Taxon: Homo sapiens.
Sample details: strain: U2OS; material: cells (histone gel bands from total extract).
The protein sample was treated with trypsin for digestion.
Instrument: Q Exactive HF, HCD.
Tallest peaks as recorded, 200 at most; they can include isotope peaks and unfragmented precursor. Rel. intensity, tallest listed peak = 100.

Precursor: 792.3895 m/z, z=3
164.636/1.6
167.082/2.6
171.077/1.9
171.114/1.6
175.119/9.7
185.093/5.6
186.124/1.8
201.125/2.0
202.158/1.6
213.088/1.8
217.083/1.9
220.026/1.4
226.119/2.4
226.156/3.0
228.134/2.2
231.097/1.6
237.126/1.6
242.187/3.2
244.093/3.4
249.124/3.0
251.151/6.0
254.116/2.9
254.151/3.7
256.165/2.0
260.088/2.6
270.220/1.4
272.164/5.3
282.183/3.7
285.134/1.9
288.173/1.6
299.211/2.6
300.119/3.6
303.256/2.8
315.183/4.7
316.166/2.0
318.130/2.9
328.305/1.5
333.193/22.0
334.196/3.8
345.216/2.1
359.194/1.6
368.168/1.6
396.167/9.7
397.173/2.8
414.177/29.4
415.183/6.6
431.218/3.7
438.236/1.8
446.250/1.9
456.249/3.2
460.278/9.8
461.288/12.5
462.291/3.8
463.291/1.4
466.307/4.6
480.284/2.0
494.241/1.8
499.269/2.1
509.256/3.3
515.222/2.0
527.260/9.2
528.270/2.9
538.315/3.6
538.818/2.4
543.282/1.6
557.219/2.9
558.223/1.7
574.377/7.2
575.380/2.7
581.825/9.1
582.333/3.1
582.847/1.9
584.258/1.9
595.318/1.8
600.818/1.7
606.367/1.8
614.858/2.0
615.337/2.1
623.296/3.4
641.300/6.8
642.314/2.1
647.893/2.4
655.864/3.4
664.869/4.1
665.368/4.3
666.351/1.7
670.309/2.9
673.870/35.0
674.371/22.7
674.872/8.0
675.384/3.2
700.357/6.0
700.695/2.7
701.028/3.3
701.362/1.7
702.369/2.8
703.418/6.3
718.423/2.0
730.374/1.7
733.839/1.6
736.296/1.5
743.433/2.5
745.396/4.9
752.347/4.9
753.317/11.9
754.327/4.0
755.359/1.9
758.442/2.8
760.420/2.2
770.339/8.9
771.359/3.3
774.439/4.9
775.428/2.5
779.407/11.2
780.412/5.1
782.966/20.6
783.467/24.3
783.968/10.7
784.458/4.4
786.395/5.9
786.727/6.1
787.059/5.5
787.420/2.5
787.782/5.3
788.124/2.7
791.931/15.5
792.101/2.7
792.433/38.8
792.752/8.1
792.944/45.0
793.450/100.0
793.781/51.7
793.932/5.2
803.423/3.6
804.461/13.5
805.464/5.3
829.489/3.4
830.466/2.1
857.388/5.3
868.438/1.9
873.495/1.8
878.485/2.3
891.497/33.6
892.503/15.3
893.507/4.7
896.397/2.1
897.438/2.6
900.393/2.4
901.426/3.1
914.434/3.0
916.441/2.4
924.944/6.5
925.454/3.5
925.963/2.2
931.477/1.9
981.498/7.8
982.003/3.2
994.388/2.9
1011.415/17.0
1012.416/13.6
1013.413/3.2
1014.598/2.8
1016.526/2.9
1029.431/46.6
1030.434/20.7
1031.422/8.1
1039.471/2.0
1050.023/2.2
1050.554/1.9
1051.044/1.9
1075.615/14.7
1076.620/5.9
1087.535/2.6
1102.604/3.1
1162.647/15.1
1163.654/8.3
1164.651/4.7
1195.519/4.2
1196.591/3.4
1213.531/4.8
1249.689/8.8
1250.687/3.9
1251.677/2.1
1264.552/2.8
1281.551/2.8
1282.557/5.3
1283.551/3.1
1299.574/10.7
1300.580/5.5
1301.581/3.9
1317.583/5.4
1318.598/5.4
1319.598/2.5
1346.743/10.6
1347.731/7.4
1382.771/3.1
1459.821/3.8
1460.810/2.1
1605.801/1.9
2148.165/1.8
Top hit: EFHLNESGDPSSK(+56.03)STEIKWK (confidence 90%)
PTMs: propionylation on K13 | Formula: C105H159N27O36 | Mass error: +1.1 ppm | Matched intensity: 51% | Observed mass: 2374.147 Da | Residues whose order the peaks leave open: E1-F2, G8-D9, W19-K20
Annotated peaks:
- 1029.43: b9
- 673.87: y11++
- 891.50: y7
- 414.18: b3
- 674.37: y11++ isotope
- 333.19: y2
- 1030.43: b9 isotope
- 1011.42: b9-H2O
- 892.50: y7 isotope
- 1162.65: y9
- 1075.62: y8
- 1012.42: b9-H2O isotope
- 804.46: y6
- 461.29: y3
- 753.32: b6-NH3
- 1346.74: y11
- 396.17: b3-H2O
- 527.26: b4
- 581.83: y9++
- 770.34: b6
- 1249.69: y10
- 1163.65: y9 isotope
- 674.87: y11++ 2nd isotope
- 981.50: y17++
- 574.38: y4
- 641.30: b5
- 415.18: b3 isotope
- 924.94: y16++
- 703.42: y5
- 786.73: prec-H2O+++ isotope
- 700.36: y18+++
- 251.15: HL internal
- 786.40: prec-H2O+++
- 1076.62: y8 isotope
- 185.09: PS internal
- 787.06: prec-H2O+++ 2nd isotope
- 857.39: b7
- 805.46: y6 isotope
- 1282.56: b12-H2O
- 752.35: b6-H2O
- 1213.53: b11
- 315.18: y2-H2O
- 893.51: y7 2nd isotope
- 1164.65: y9 2nd isotope
- 665.37: y11-NH3++
- 1195.52: b11-H2O
- 664.87: y11-H2O++
- 754.33: b6-NH3 isotope
- 1250.69: y10 isotope
- 462.29: y3 isotope
- 334.20: y2 isotope
- 431.22: STEI internal
- 803.42: y14++
- 300.12: DPS internal
- 538.32: y8++
- 925.45: y16++ isotope
- 623.30: b5-H2O
- 244.09: NE internal
- 701.03: y18+++ 2nd isotope
- 509.26: b4-H2O
- 456.25: PSSK(+56.03) internal
- 1013.41: b9-H2O 2nd isotope
- 242.19: IK internal
- 982.00: y17++ isotope
- 1283.55: b12-H2O isotope
- 249.12: a2
- 318.13: STE internal
- 397.17: b3-H2O isotope
- 700.70: y18+++ isotope
- 575.38: y4 isotope
- 167.08: PS-H2O internal
- 260.09: SGD internal
- 787.42: y6-NH3
- 916.44: y16-NH3++
- 538.82: y8++ isotope
- 925.96: y16++ 2nd isotope
- 228.13: LN internal
- 1050.02: y18++
- 499.27: a4
- 896.40: b8-H2O
- 316.17: y2-NH3
- 515.22: b9++
- 217.08: ES internal
- 285.13: FH internal
- 446.25: y7++
- 1605.80: y14
- 213.09: DP internal
- 873.50: y7-H2O
- 701.36: y18+++ 3rd isotope
- 231.10: TE internal
- 543.28: PSSK(+56.03)S internal
- 359.19: SSK(+56.03) internal
- 733.84: b13-H2O++
- 463.29: y3 2nd isotope